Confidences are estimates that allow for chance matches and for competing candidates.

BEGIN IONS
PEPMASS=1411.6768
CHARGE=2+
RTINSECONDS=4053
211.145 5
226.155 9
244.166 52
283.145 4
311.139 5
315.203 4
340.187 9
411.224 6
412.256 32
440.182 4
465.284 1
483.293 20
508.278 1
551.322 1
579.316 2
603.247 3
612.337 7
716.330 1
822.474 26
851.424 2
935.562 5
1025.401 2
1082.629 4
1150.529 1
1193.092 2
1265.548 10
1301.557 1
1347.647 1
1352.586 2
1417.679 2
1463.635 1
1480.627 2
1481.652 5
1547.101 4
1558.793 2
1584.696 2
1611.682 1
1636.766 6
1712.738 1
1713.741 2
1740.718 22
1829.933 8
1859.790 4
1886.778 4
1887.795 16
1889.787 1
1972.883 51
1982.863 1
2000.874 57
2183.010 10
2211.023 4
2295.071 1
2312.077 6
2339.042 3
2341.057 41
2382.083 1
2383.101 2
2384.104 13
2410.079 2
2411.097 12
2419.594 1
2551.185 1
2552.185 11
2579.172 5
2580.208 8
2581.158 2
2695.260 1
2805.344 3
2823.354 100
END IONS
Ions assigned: 2000.87 b15, 244.17 y2, 1972.88 a15, 412.26 y4, 822.47 y8, 1740.72 b13, 483.29 y5, 1887.80 b14, 2411.10 b19, 2183.01 a17, 1265.55 b9, 340.19 internal PIE, 226.16 y2-H2O, 612.34 y6, 411.22 internal PIEA, 211.15 internal LP, 2579.17 b21, 311.14 b2, 935.56 y9, 440.18 b3, 283.15 a2, 2211.02 b17, 1859.79 a14, 1082.63 y10, 315.20 y3, 603.25 b4, 1713.74 a13 isotope, 1352.59 b10, 2383.10 a19, 579.32 internal PIEAPA, 1712.74 a13, 1150.53 b8, 2551.19 a21, 1611.68 b12, 716.33 b5, 508.28 internal PIEAP, 1982.86 b15-H2O
Candidates: {"FYEYIYDRDSQMEFLPIEAPAPK": 0.99}
Mods: none
Theoretical neutral mass: 2821.3309 Da
Error: +2.9 ppm
Cleavages seen: 16 of 22
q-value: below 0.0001
Residues the ladder does not order: F1-Y2, Y6-R8, Q11-M12, P16-I17, P22-K23

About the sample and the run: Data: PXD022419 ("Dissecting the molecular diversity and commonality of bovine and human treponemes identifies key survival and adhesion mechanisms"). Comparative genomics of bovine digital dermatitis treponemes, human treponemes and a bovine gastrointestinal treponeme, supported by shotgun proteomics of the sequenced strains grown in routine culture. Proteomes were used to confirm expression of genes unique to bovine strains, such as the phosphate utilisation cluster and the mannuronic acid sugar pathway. The digest was prepared with trypsin. Which instrument? Q Exactive.